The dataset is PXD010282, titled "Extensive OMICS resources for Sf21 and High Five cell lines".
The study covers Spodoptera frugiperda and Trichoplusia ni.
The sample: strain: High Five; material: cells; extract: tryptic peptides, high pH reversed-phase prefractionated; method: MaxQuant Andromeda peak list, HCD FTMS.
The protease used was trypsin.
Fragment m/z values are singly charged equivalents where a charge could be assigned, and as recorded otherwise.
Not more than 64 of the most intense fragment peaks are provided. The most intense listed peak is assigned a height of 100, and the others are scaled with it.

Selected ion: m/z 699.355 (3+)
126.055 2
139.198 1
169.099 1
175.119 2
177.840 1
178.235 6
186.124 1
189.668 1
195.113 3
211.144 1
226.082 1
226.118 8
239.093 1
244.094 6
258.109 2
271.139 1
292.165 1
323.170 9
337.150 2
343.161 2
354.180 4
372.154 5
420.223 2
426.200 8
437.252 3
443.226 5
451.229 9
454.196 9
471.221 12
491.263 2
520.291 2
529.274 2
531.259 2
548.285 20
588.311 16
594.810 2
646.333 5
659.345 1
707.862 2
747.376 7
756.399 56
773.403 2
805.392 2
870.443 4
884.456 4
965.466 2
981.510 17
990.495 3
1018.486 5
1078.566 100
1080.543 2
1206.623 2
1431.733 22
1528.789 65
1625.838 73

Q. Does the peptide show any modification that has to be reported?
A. No, none to report.

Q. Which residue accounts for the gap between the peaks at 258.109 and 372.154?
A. The interval measures 114.045 and matches asparagine (N), residue mass 114.043.

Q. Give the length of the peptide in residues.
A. It contains 20 residues.

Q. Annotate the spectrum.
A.
| m/z | ion |
|---|---|
| 175.119 | y1 +R |
| 588.311 | y5 |
| 659.345 | y6 +A |
| 756.399 | y7 +P |
| 884.456 | y8 +Q |
| 981.510 | y9 +P |
| 1078.566 | y10 +P |
| 1206.623 | y11 +Q |
| 1431.733 | y13 +PQ |
| 1528.789 | y14 +P |
| 1625.838 | y15 +P |
| 258.109 | b3 +GAE |
| 372.154 | b4 +N |
| 471.221 | b5 +V |
| 1018.486 | b10 |
| 594.810 | y11-H2O++ |
| 707.862 | y13-NH3++ |
| 454.196 | b5-NH3 |
| 443.226 | a5 |
| 990.495 | a10 |
| 169.099 | internal-PA |
| 195.113 | internal-PP |
| 226.082 | internal-EN-H2O |
| 226.118 | internal-PQ |
| 244.094 | internal-EN |
| 292.165 | internal-PPP |
| 323.170 | internal-PPQ |
| 343.161 | internal-ENV |
| 354.180 | internal-PQQ |
| 420.223 | internal-PPPQ |
| 451.229 | internal-PPQQ |
| 491.263 | internal-PPQPA |
| 548.285 | internal-PPPQQ |

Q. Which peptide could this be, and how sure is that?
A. GAENVPPPQQPPQPAPTNTR
Confidence in the match: very strong

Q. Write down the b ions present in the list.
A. b3, b4, b5 and b10.

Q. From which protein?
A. Kinesin-like protein (LOC113502178, A0A7E5WFC8, Trichoplusia ni), residues 130 to 149.